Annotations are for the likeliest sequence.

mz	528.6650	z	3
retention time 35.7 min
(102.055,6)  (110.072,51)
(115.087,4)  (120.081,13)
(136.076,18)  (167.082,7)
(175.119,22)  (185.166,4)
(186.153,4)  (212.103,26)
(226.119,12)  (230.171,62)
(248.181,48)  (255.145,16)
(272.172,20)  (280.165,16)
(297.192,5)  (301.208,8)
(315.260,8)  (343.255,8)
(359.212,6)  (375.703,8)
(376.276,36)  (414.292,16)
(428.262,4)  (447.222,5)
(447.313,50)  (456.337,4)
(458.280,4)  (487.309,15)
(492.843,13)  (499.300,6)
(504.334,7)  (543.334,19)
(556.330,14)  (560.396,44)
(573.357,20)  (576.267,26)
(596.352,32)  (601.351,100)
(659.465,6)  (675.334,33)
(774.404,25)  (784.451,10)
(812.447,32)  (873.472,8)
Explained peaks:
| m/z | ion |
|---|---|
| 230.17 | whole tag |
| 315.26 | a1 |
| 343.26 | b1 |
| 376.28 | y1 |
| 447.31 | y2 |
| 487.31 | b3 |
| 560.40 | y3 |
| 573.36 | a4 |
| 601.35 | b4 |
| 659.47 | y4 |
| 784.45 | a6 |
| 812.45 | b6 |
Possible peptides:
1) [TMT6plex]-LSGNPNIVIAK[TMT6plex] - 99%
Mods: a TMT 6/10/11-plex tag on the N-terminus and a TMT 6/10/11-plex tag on K11 | Formula: C66[13C]8H128N16[15N]2O19 | Calculated monoisotopic mass: 1582.9812 Da | Precursor mass error: -5.1 ppm | Intensity explained: 43% | Backbone bonds with an ion: 8 of 10 | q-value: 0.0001 | Source protein: Protein disulfide-isomerase (pdia7, Q6NXB9) | Neutral mass: 1582.973 Da | Residues whose order the peaks leave open: S2-G3, P5-N6
Probably mixed in: [TMT6plex]-GC[Carbamidomethyl]EVVVIPAGVPR, charge 3, m/z 527.97; its peaks: y1 175.12, y2 272.17, y4 428.26, b2 447.22, y5 499.30, b3 576.27, y6 596.35, b4 675.33, b5 774.40, b6 873.47

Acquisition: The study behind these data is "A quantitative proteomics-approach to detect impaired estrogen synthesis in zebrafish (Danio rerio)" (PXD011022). The biological source of the sample is Danio rerio. The sample: material: testis; time: 21 days exposure. The proteins had been digested by trypsin. The instrument in this experiment was Q Exactive.